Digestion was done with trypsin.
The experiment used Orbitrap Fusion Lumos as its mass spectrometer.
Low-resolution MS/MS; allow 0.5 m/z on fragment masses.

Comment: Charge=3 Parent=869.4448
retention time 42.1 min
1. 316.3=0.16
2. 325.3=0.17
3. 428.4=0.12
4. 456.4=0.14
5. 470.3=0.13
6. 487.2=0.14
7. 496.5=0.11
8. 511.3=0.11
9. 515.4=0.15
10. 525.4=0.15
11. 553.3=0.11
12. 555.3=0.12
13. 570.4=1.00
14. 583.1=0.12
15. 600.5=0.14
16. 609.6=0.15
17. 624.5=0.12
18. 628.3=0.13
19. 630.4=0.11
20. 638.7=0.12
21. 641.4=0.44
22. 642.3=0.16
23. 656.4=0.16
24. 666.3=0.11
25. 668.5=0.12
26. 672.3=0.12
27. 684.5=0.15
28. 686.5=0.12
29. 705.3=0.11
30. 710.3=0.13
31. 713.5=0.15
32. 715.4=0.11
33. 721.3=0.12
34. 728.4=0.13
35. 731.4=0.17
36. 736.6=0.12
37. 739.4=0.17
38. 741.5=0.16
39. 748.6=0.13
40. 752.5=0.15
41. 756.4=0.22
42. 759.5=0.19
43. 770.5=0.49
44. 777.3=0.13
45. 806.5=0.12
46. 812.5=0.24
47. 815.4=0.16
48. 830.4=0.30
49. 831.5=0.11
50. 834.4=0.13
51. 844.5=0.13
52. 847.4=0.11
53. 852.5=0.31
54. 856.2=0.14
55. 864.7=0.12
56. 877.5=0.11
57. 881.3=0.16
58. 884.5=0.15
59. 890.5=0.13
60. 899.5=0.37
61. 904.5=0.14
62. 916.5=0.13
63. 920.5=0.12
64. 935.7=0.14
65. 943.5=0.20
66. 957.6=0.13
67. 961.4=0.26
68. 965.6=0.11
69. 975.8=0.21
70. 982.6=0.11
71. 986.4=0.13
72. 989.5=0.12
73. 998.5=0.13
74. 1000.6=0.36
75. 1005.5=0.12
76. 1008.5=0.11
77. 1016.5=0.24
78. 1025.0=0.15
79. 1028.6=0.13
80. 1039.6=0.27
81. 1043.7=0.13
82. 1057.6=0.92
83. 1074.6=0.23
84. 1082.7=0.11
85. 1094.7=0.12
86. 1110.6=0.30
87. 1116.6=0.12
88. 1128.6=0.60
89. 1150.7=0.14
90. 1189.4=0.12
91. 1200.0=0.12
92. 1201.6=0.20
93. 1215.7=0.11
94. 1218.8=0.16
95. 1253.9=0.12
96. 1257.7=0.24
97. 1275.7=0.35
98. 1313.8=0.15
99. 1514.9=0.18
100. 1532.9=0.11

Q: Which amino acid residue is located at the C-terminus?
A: K, that is, lysine.

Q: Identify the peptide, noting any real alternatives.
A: ALMAGADTVMLGSLFAGTEEAPGAVVK
Est. probability: 0.99
Other candidates: nothing close

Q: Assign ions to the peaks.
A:
b3 316.3
y5-NH3 456.4
b6 515.4
y6-NH3 553.3
y6 570.4
y7-NH3 624.5
b7 630.4
y7 641.4
y7 13C 642.3
b8 731.4
y8-H2O 752.5
y8 770.5
b9 830.4
b9 13C 831.5
y9 899.5
b10-H2O 943.5
b10 961.4
y10 1000.6
y11-H2O 1039.6
y11 1057.6
b11 1074.6
y23++ or y12-H2O 1110.6
y12 1128.6
y13 1275.7
y16 1532.9

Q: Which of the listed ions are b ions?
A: b3, b6, b7, b8, b9, b10 and b11.

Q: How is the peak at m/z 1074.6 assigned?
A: At m/z 1074.6 the ion is b11, which denotes the first 11 residues (ALMAGADTVML), charge 1+.

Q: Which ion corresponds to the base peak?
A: m/z 570.4 represents y6, namely the last 6 residues (PGAVVK), charge 1+.